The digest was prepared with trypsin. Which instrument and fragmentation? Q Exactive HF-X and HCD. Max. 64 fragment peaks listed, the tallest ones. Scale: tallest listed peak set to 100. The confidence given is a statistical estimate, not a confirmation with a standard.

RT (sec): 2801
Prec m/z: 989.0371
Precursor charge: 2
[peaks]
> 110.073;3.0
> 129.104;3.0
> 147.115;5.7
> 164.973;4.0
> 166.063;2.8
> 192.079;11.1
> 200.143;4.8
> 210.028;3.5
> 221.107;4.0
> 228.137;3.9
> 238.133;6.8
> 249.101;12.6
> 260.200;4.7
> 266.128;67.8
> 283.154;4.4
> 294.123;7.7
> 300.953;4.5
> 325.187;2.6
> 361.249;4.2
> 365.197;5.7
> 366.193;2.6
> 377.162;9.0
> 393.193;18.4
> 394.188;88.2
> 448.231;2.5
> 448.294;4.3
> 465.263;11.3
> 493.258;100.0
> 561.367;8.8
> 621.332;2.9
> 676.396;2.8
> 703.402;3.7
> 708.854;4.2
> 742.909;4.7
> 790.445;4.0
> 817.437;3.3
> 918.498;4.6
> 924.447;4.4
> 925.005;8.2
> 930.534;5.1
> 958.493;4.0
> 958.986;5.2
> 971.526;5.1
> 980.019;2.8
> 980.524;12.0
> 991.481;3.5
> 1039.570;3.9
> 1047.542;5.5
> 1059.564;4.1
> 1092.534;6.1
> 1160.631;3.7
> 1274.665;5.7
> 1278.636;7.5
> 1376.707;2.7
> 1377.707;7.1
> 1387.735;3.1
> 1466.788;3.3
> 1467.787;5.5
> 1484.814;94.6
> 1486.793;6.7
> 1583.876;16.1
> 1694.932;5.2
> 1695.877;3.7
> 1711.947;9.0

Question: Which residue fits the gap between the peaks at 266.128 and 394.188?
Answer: The difference is 128.060, which corresponds to glutamine (Q), residue mass 128.059.

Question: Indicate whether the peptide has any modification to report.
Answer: Yes, it carries carbamidomethylation on the N-terminus.

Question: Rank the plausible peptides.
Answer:
  (+57.02)-AHQVPLNLEQNDLSTLK: probable

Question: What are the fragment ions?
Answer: 147.115 y1+ | 260.200 y2+ | 361.249 y3+ | 561.367 y5+ | 676.396 y6+ | 790.445 y7+ | 918.498 y8+ | 1047.542 y9+ | 1160.631 y10+ | 1274.665 y11+ | 1484.814 y13+ | 742.909 y13++ | 1583.876 y14+ | 1711.947 y15+ | 925.005 y16++ | 266.128 b2+ | 394.188 b3+ | 493.258 b4+ | 703.402 b6+ | 817.437 b7+ | 930.534 b8+ | 1059.564 b9+ | 708.854 b12++ | 129.104 y1-H2O+ | 1466.788 y13-H2O+ | 1467.787 y13-NH3+ | 1694.932 y15-NH3+ | 377.162 b3-NH3+ | 238.133 a2+ | 366.193 a3+ | 465.263 a4+ | 980.019 prec-H2O++ | 980.524 prec-NH3++ | 200.143 internal QV-CO | 228.137 internal QV | 365.197 internal HQV | 110.073 imm. H

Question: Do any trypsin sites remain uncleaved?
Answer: None.